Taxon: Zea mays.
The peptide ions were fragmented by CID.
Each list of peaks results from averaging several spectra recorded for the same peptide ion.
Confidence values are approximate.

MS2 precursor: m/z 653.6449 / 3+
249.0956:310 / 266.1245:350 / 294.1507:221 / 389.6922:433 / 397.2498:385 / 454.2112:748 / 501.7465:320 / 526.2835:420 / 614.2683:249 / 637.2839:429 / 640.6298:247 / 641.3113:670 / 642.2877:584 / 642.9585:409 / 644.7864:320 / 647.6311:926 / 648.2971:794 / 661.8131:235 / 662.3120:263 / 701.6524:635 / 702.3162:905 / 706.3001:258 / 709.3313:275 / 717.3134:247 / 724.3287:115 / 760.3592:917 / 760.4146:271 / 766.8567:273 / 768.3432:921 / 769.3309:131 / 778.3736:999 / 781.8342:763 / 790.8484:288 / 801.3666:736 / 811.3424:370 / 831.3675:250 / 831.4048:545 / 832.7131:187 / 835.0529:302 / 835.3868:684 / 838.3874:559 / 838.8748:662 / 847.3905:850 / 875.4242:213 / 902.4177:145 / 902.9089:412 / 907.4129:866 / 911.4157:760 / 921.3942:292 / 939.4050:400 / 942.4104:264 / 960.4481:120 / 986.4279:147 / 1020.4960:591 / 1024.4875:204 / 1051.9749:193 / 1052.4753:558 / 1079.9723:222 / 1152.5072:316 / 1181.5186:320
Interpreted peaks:
778.37  y6
647.63  precursor-H2O+++
760.36  y6-H2O
907.41  y7
847.39  y14++
781.83  b13++
911.42  y15++
454.21  y7++
641.31  y5
838.87  y14-NH3++
1020.50  y8
838.39  b14++
1052.48  b9
389.69  y6++
637.28  b5
526.28  y4
902.91  y15-NH3++
939.41  b8
397.25  y3
811.34  b7
266.12  b2
501.75  y8-H2O++
1181.52  b10
249.10  b2-NH3
921.39  b8-H2O
790.85  y13++
662.31  y11++ iso1
706.30  b6-H2O
717.31  b12++
661.81  y11++
1024.49  a9
902.42  y15-H2O++
724.33  b6
Peptide matches:
1. HQLEESSQIEHDELHK 0.99
Theoretical neutral mass: 1957.9130 Da
Explained intensity: 61%
Order not shown by the fragments: H15-K16